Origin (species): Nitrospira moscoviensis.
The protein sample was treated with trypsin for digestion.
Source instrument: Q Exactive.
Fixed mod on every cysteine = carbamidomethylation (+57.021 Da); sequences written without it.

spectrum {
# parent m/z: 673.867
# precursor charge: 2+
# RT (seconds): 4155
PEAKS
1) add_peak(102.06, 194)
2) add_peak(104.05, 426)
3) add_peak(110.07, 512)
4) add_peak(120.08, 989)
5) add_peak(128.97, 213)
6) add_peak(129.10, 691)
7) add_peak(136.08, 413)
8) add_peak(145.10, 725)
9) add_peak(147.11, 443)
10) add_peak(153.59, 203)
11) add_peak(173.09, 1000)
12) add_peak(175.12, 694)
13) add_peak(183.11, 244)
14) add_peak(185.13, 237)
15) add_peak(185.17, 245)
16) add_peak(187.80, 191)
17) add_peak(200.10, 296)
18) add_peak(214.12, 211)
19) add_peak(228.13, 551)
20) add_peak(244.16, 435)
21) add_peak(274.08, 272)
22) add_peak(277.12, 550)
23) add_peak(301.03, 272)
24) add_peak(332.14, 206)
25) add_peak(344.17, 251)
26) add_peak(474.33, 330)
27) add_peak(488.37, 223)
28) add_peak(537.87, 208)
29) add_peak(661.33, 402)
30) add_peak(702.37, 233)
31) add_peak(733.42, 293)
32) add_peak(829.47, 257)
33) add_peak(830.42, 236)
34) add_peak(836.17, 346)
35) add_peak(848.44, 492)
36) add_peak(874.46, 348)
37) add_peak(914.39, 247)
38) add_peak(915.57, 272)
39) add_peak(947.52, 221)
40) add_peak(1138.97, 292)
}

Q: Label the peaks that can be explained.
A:
- 147.11: y1+
- 474.33: y4+
- 733.42: y7+
- 848.44: y8+
- 947.52: y9+
- 173.09: b2+
- 129.10: y1-H2O+
- 145.10: a2+
- 104.05: imm M

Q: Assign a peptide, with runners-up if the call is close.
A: TALNVDAGMTLLK
Confidence in the match: confident